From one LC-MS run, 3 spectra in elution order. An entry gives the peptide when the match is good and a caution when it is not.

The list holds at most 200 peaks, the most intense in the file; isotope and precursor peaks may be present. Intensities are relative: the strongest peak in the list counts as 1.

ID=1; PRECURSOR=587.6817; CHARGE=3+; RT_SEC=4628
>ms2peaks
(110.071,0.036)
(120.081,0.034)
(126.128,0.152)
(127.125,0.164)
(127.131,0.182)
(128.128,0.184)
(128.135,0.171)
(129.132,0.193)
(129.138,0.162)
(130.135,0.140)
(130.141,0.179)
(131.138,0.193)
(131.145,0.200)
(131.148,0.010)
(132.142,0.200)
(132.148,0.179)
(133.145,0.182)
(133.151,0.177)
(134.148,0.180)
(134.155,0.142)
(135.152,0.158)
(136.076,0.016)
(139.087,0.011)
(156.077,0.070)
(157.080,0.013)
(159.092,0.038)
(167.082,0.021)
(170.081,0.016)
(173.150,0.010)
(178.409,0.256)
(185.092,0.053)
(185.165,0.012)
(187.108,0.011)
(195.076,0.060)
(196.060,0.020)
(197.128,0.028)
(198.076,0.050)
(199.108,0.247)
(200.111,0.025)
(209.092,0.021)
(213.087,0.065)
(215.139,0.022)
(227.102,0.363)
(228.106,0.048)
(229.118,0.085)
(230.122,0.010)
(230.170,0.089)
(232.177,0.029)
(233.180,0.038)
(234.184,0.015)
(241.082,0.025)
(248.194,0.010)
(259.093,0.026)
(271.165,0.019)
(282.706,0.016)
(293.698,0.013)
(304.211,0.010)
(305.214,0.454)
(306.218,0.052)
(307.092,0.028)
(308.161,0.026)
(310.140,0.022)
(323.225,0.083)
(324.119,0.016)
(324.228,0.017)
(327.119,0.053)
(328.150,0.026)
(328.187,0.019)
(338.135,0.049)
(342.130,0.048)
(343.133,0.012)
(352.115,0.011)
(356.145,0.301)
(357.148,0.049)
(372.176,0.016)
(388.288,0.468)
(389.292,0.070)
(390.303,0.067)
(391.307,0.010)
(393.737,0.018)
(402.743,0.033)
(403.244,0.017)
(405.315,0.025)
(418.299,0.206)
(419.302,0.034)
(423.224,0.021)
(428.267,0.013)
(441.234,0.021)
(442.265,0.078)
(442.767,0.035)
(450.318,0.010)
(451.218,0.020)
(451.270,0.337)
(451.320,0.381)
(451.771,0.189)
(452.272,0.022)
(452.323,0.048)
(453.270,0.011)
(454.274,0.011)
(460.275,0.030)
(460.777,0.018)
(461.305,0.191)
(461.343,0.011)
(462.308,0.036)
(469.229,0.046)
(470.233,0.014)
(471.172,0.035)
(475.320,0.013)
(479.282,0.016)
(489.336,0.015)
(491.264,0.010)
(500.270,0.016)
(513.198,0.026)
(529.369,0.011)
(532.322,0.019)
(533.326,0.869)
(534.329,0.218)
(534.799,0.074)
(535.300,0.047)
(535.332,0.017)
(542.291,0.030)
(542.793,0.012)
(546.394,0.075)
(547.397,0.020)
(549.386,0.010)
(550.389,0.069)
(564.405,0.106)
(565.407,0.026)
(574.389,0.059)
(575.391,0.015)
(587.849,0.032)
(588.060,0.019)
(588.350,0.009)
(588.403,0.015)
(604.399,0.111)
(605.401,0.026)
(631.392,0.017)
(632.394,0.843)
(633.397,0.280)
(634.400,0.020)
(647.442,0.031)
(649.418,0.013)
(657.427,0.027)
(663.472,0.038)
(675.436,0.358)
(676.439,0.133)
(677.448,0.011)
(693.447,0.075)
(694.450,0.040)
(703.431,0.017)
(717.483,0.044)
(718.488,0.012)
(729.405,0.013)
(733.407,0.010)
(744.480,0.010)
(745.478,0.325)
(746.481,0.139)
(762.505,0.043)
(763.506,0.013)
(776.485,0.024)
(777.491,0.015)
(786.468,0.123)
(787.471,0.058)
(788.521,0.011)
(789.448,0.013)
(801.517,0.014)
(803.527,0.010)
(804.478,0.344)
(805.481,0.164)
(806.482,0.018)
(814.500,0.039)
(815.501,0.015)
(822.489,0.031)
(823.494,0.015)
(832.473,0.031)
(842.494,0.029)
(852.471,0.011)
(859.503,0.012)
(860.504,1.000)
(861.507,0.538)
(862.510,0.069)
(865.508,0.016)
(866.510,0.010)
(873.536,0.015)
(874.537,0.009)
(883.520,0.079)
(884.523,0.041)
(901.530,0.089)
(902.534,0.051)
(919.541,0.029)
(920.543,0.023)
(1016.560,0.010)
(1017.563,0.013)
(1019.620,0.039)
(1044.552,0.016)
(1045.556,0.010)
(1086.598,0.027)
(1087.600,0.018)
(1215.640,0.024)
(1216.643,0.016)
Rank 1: not identified

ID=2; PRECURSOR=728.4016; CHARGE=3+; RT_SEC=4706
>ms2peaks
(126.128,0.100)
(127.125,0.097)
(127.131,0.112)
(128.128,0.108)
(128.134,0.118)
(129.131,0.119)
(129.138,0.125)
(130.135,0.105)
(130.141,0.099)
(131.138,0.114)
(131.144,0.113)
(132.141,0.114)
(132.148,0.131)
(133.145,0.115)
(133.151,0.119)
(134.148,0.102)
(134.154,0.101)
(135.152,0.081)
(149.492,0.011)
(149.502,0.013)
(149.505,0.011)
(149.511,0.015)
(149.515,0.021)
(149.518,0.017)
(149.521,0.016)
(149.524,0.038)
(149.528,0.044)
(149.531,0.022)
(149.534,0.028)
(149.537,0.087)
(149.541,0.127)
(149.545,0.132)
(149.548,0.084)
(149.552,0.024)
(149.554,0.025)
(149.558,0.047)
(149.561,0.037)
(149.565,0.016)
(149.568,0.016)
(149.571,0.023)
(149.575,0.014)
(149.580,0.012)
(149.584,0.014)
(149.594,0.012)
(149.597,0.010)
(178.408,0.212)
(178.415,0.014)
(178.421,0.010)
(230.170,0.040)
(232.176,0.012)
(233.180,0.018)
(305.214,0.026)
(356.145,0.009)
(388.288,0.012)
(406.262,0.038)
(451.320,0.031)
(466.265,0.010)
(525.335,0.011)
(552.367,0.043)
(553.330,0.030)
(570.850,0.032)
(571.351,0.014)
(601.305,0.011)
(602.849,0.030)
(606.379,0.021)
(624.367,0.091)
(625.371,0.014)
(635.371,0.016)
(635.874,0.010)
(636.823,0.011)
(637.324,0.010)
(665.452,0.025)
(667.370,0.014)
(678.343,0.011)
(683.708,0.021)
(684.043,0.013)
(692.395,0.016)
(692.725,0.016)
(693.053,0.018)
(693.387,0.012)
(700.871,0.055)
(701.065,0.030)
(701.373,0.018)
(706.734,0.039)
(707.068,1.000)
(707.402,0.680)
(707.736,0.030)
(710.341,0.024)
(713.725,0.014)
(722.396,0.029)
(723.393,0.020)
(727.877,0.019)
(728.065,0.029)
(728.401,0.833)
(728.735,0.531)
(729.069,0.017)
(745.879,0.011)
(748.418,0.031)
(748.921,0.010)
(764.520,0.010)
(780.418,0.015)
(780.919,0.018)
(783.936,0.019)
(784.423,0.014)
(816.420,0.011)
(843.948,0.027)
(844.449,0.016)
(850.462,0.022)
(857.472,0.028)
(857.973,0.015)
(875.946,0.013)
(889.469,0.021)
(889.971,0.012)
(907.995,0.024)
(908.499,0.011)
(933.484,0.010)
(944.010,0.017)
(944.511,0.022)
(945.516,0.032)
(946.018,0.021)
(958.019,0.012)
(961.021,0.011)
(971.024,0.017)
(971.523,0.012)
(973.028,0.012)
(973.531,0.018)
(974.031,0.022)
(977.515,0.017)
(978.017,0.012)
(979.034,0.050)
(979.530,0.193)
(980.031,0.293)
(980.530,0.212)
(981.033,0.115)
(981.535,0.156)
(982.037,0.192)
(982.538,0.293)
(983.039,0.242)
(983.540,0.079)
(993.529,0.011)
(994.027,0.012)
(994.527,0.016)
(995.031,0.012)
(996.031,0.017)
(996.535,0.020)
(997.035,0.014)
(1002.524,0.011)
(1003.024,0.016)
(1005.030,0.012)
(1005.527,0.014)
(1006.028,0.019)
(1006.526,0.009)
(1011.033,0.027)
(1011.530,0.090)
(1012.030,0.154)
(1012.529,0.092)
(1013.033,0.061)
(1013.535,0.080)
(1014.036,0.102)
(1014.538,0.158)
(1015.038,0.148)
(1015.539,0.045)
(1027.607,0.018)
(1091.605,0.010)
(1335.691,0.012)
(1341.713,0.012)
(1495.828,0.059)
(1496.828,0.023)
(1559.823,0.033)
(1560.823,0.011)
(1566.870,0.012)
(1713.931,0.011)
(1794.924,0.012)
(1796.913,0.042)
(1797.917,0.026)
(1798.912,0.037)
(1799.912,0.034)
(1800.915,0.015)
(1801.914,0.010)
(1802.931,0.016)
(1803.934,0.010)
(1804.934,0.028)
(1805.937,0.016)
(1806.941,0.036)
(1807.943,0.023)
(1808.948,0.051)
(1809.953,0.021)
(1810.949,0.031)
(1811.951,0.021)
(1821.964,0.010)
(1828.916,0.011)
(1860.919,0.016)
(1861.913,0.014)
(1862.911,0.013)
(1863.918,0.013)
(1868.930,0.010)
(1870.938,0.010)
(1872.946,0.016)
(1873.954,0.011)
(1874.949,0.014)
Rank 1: [+304.2071]-TFAPEEISAM[+15.9949]VLTK[+304.2071] with a sodium ion in place of a proton (+21.982 Da) (unlocalised)
Confidence: 0.40
Fragment annotation:
| m/z | ion |
|---|---|
| 126.128 | tag reporter |
| 127.125 | tag reporter |
| 127.131 | tag reporter |
| 128.128 | tag reporter |
| 128.134 | tag reporter |
| 129.131 | tag reporter |
| 129.138 | tag reporter |
| 130.135 | tag reporter |
| 130.141 | tag reporter |
| 131.138 | tag reporter |
| 131.144 | tag reporter |
| 132.141 | tag reporter |
| 132.148 | tag reporter |
| 133.145 | tag reporter |
| 133.151 | tag reporter |
| 134.148 | tag reporter |
| 134.154 | tag reporter |
| 135.152 | tag reporter |
| 305.214 | whole tag |
| 406.262 | b1 |
| 451.320 | y1 |
| 525.335 | a2 |
| 552.367 | y2 |
| 553.330 | b2 |
| 624.367 | b3 |
| 625.371 | b3 13C |
| 635.371 | y9-64^2 |
| 635.874 | y9-64^2 13C |
| 665.452 | y3 |
| 667.370 | y9^2 |
| 707.068 | prec-64^3 |
| 707.402 | prec-64^3 13C |
| 707.736 | prec-64^3 13C2 |
| 722.396 | prec-18^3 |
| 728.401 | prec^3 |
| 728.735 | prec^3 13C |
| 729.069 | prec^3 13C2 |
| 748.418 | y11-64^2 |
| 748.921 | y11-64^2 13C |
| 764.520 | y4 |
| 780.418 | y11^2 |
| 780.919 | y11^2 13C |
| 850.462 | b5 |
| 857.472 | y13-64^2 |
| 857.973 | y13-64^2 13C |
| 889.469 | y13^2 |
| 889.971 | y13^2 13C |
| 1495.828 | y11-64 |
| 1496.828 | y11-64 13C |
| 1559.823 | y11 |
| 1560.823 | y11 13C |
| 1566.870 | y12-64 |
| 1713.931 | y13-64 |

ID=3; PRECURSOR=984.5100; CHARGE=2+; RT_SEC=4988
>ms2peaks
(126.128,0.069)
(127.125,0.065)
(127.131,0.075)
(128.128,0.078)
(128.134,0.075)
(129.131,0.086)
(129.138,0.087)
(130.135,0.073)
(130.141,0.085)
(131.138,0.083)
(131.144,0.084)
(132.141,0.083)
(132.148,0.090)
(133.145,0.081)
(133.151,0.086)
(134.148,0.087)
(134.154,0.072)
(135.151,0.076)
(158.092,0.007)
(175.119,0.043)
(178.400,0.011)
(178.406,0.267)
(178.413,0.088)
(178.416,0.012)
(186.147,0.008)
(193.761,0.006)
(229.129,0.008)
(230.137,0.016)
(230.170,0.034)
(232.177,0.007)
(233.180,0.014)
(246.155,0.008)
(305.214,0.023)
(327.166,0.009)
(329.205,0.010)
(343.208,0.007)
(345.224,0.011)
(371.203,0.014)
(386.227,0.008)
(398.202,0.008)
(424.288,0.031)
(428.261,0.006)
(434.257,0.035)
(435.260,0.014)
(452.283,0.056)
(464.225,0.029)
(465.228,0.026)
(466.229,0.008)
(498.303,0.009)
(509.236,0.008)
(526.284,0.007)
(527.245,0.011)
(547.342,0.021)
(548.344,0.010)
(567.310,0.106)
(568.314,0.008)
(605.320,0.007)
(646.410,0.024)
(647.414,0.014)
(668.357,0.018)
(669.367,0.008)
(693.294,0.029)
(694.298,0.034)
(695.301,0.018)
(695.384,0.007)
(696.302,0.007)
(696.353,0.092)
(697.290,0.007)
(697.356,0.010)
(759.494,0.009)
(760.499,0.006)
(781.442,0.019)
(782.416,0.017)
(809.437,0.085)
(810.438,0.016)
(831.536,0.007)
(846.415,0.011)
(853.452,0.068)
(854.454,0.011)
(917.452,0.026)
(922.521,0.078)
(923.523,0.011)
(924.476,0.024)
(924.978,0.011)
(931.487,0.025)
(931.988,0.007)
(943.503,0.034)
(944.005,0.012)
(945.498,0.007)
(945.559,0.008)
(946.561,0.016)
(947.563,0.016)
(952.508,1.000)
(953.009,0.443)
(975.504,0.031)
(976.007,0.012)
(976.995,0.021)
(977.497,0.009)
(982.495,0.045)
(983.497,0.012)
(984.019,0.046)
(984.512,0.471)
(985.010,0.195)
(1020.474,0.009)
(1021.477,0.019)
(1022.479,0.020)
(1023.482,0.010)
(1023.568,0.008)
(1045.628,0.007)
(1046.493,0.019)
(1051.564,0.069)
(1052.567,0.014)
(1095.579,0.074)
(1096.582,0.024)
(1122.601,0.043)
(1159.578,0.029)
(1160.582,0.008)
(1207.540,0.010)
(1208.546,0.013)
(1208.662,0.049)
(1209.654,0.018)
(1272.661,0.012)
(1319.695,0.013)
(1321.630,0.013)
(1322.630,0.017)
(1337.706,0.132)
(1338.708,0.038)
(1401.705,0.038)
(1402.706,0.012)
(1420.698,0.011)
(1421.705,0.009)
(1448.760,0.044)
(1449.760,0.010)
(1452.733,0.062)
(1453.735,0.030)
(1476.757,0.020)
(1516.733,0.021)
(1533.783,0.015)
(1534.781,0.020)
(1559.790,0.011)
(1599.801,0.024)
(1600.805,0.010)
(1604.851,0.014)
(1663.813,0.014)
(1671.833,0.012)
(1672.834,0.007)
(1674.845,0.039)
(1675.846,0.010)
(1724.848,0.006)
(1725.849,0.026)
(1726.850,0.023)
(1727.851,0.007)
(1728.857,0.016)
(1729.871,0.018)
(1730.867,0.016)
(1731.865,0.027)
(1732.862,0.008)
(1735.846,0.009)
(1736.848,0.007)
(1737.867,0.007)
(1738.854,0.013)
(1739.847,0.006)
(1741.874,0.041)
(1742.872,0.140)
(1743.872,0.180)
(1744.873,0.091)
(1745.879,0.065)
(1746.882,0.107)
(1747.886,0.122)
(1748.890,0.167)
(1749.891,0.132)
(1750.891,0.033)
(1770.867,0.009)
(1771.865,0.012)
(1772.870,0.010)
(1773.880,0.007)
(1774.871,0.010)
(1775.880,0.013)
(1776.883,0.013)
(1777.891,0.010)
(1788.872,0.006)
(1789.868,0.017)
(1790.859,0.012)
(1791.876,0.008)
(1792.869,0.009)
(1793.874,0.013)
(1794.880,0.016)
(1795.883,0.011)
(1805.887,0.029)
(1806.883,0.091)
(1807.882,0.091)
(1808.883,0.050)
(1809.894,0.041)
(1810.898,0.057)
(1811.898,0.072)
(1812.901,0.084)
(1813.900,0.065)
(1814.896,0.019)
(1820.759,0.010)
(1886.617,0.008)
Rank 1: [+304.2071]-FDEILEASD[-18.0106]GIM[+15.9949]VAR
Confidence: 0.50
Other possibilities: [+304.2071]-FDEILEAS[-18.0106]DGIM[+15.9949]VAR (0.35)
Fragment annotation under the best match:
| m/z | ion |
|---|---|
| 126.128 | tag reporter |
| 127.125 | tag reporter |
| 127.131 | tag reporter |
| 128.128 | tag reporter |
| 128.134 | tag reporter |
| 129.131 | tag reporter |
| 129.138 | tag reporter |
| 130.135 | tag reporter |
| 130.141 | tag reporter |
| 131.138 | tag reporter |
| 131.144 | tag reporter |
| 132.141 | tag reporter |
| 132.148 | tag reporter |
| 133.145 | tag reporter |
| 133.151 | tag reporter |
| 134.148 | tag reporter |
| 134.154 | tag reporter |
| 135.151 | tag reporter |
| 158.092 | y1-17 |
| 175.119 | y1 |
| 229.129 | y2-17 |
| 246.155 | y2 |
| 305.214 | whole tag |
| 345.224 | y3 |
| 424.288 | a1 |
| 428.261 | y4-64 |
| 452.283 | b1 |
| 567.310 | b2 |
| 568.314 | b2 13C |
| 668.357 | a3 |
| 669.367 | a3 13C |
| 695.384 | y7-64 |
| 696.353 | b3 |
| 697.356 | b3 13C |
| 781.442 | a4 |
| 782.416 | y8-64 |
| 809.437 | b4 |
| 810.438 | b4 13C |
| 846.415 | y8 |
| 853.452 | y9-64 |
| 854.454 | y9-64 13C |
| 917.452 | y9 |
| 922.521 | b5 |
| 923.523 | b5 13C |
| 952.508 | prec-64^2 |
| 953.009 | prec-64^2 13C |
| 975.504 | prec-18^2 |
| 976.007 | prec-18^2 13C |
| 982.495 | y10-64 |
| 983.497 | y10-64 13C |
| 984.512 | prec^2 |
| 985.010 | prec^2 13C |
| 1023.568 | a6 |
| 1046.493 | y10 |
| 1051.564 | b6 |
| 1052.567 | b6 13C |
| 1095.579 | y11-64 |
| 1096.582 | y11-64 13C |
| 1122.601 | b7 |
| 1159.578 | y11 |
| 1160.582 | y11 13C |
| 1208.662 | y12-64 |
| 1272.661 | y12 |
| 1337.706 | y13-64 |
| 1338.708 | y13-64 13C |
| 1401.705 | y13 |
| 1402.706 | y13 13C |
| 1448.760 | a11 |
| 1449.760 | a11 13C |
| 1452.733 | y14-64 |
| 1453.735 | y14-64 13C |
| 1476.757 | b11 |
| 1516.733 | y14 |
| 1559.790 | b12-64 |
| 1775.880 | b14-18 |
| 1776.883 | b14-18 13C |
| 1777.891 | b14-18 13C2 |

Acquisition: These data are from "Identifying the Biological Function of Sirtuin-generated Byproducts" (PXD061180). The sample under study is from Homo sapiens. Experimental condition: strain: HCT116; material: cell lysate; extract: soluble fraction after 48-58 °C heat gradient; multiplexed treatments: water control, O-acetyl-ADP-ribose, ADP-ribose, nicotinamide, NAD, AMP (1 mM each). Protease: trypsin. The measurements used Orbitrap Fusion Lumos as the mass spectrometer and HCD for fragmentation.